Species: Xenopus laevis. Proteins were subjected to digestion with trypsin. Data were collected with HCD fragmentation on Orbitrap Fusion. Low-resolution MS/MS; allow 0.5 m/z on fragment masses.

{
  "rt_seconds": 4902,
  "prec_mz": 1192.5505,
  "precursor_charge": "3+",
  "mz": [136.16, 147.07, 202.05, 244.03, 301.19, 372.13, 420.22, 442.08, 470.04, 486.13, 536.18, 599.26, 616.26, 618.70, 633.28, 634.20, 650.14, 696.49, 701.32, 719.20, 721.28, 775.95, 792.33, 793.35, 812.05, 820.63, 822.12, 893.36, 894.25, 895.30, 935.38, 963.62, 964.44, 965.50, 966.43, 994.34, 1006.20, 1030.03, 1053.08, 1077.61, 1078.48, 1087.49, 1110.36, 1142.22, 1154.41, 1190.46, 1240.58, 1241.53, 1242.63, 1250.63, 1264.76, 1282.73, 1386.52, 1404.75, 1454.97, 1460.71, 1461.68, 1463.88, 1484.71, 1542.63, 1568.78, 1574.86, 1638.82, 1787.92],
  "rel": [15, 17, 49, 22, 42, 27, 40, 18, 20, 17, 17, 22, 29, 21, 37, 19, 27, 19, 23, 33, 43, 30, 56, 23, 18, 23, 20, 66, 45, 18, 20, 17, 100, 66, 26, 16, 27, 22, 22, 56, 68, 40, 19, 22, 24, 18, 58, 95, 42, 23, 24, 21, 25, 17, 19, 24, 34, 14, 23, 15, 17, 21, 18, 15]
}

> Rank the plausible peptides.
{"SNVANFPGHSGPVSCIAFSENGYYLATAADDSSVK": "99%"}

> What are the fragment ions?
y1	147.07
y4	420.22
y6	650.14
y7	721.28
y8	792.33
y9	893.36
y10	964.44
y11	1077.61
y12	1240.58
y14	1460.71
b2	202.05
b3	301.19
b4	372.13
b5	486.13
b6	633.28
b22(2+)	1087.49
b29(2+)	1463.88
b6-17	616.26
b10-17	994.34
b22-18(2+) or b22-17(2+)	1078.48
b24-18(2+) or b24-17(2+)	1241.53
Imm-Y	136.16
b6 M+1	634.20
y8 M+1	793.35
y9 M+1	894.25
y10 M+1	965.50

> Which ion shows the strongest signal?
mz=964.44; ion=y10; description=the last 10 residues (ATAADDSSVK), charge 1+

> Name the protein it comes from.
Pre-mRNA-processing factor 19 (prpf19.L, A0A8J0U7D6), residues 383 to 417; it is shared, with other genes numbering 2.